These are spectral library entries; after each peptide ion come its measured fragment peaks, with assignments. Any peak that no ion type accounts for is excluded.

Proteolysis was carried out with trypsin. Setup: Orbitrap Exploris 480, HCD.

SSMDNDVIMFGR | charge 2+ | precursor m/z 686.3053
BEGIN PEAKS
120.08 (999) <immonium F>
147.08 (205) <a(2)>
175.12 (461) <y(1)>
232.14 (268) <y(2)>
379.21 (273) <y(3)>
510.25 (622) <y(4)>
623.33 (735) <y(5)>
722.40 (430) <y(6)>
837.43 (312) <y(7)>
951.47 (400) <y(8)>
1066.50 (511) <y(9)>
END PEAKS
Reliability: high

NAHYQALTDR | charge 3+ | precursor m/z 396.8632
BEGIN PEAKS
110.07 (341) <immonium H>
136.08 (145) <immonium Y>
158.09 (96) <a(2)>
175.12 (531) <y(1)>
209.10 (94) <int(AH)>
273.12 (57) <y(2)-NH3>
290.15 (135) <y(2)>
301.13 (63) <int(HY)>
305.14 (65) <b(3)-H2O>
323.15 (156) <b(3)>
374.17 (62) <y(3)-NH3>
391.19 (999) <y(3)>
469.18 (79) <b(4)-NH3>
486.21 (106) <b(4)>
486.26 (56) <y(4)-H2O>
504.28 (332) <y(4)>
575.32 (227) <y(5)>
597.24 (58) <b(5)-NH3>
614.27 (150) <b(5)>
668.28 (59) <b(6)-NH3>
685.30 (136) <b(6)>
703.37 (53) <y(6)>
866.44 (96) <y(7)>
END PEAKS
Reliability: high

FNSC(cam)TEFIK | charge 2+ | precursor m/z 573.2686
BEGIN PEAKS
120.08 (999) <immonium F>
129.10 (96) <y(1)-H2O>
130.09 (86) <y(1)-NH3>
147.11 (154) <y(1)>
231.10 (26) <int(TE)>
234.12 (40) <a(2)>
245.09 (122) <b(2)-NH3>
248.07 (23) <int(SC(cam))>
260.20 (55) <y(2)>
262.12 (114) <b(2)>
349.15 (53) <b(3)>
378.17 (48) <int(TEF)>
391.13 (25) <int(C(cam)TE)>
407.26 (98) <y(3)>
478.16 (38) <int(SC(cam)TE)>
536.31 (45) <y(4)>
637.35 (98) <y(5)>
722.24 (25) <b(6)-NH3>
797.39 (66) <y(6)>
884.42 (246) <y(7)>
981.43 (68) <y(8)-NH3>
998.46 (92) <y(8)>
END PEAKS
Reliability: high

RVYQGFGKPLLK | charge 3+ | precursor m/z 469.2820
BEGIN PEAKS
120.08 (992) <b(2)-NH3^2>
129.10 (999) <y(1)-H2O>
130.09 (460) <y(1)-NH3>
136.08 (231) <immonium Y>
147.11 (486) <y(1)>
183.15 (276) <int(PL-CO)>
186.12 (275) <int(GK)>
211.14 (388) <int(PL)>
256.18 (179) <b(2)>
260.20 (269) <y(2)>
274.15 (141) <b(4)^2>
324.23 (188) <int(PLL)>
373.28 (73) <y(3)>
391.24 (99) <a(3)>
419.24 (514) <b(3)>
452.32 (75) <y(4)-H2O>
463.61 (88) <precursor-NH3^3>
517.28 (146) <b(9)^2>
547.30 (213) <b(4)>
573.82 (91) <b(10)^2>
576.33 (158) <a(5)>
587.29 (152) <b(5)-NH3>
604.32 (746) <b(5)>
655.45 (367) <y(6)>
723.39 (132) <a(6)>
751.39 (180) <b(6)>
780.41 (75) <a(7)>
791.38 (112) <b(7)-NH3>
802.52 (78) <y(7)>
808.41 (274) <b(7)>
859.54 (150) <y(8)>
919.48 (76) <b(8)-NH3>
936.50 (193) <b(8)>
END PEAKS
Reliability: high

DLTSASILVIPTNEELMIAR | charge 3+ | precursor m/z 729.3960
BEGIN PEAKS
171.11 (103) <int(PT-CO)>
175.12 (83) <y(1)>
185.16 (60) <int(LV-CO)>
199.11 (64) <int(PT)>
201.12 (579) <a(2)>
213.16 (68) <int(LV)>
229.12 (174) <b(2)>
246.16 (52) <y(2)>
312.16 (44) <b(3)-H2O>
314.21 (55) <int(SIL)>
330.17 (63) <b(3)>
359.24 (44) <y(3)>
399.19 (45) <b(4)-H2O>
413.27 (50) <int(SILV)>
442.19 (52) <int(PTNE)>
470.22 (61) <b(5)-H2O>
490.28 (109) <y(4)>
557.26 (80) <b(6)-H2O>
575.27 (48) <b(6)>
587.30 (267) <y(10)^2>
603.36 (145) <y(5)>
670.34 (130) <b(7)-H2O>
688.35 (57) <b(7)>
732.41 (136) <y(6)>
783.42 (106) <b(8)-H2O>
801.43 (84) <b(8)>
861.45 (96) <y(7)>
882.49 (59) <b(9)-H2O>
975.49 (205) <y(8)>
1076.54 (160) <y(9)>
1155.58 (107) <y(10)-H2O>
1173.59 (999) <y(10)>
1286.68 (122) <y(11)>
1385.75 (57) <y(12)>
END PEAKS
Reliability: high

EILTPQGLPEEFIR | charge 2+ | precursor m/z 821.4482
BEGIN PEAKS
120.08 (51) <immonium F>
175.12 (97) <y(1)>
215.14 (426) <a(2)>
225.12 (43) <b(2)-H2O>
226.12 (114) <int(PQ)>
243.13 (342) <b(2)>
283.14 (83) <int(PQG)>
338.21 (90) <b(3)-H2O>
356.22 (121) <b(3)>
396.22 (82) <int(PQGL)>
435.27 (43) <y(3)>
439.25 (98) <b(4)-H2O>
457.27 (62) <b(4)>
564.31 (50) <y(4)>
584.80 (45) <y(10)-NH3^2>
593.32 (185) <y(10)^2>
790.41 (468) <y(6)>
903.49 (52) <y(7)>
960.51 (264) <y(8)>
1071.55 (42) <y(9)-NH3>
1088.57 (95) <y(9)>
1168.60 (43) <y(10)-NH3>
1185.62 (999) <y(10)>
1286.67 (131) <y(11)>
1399.76 (46) <y(12)>
END PEAKS
Reliability: high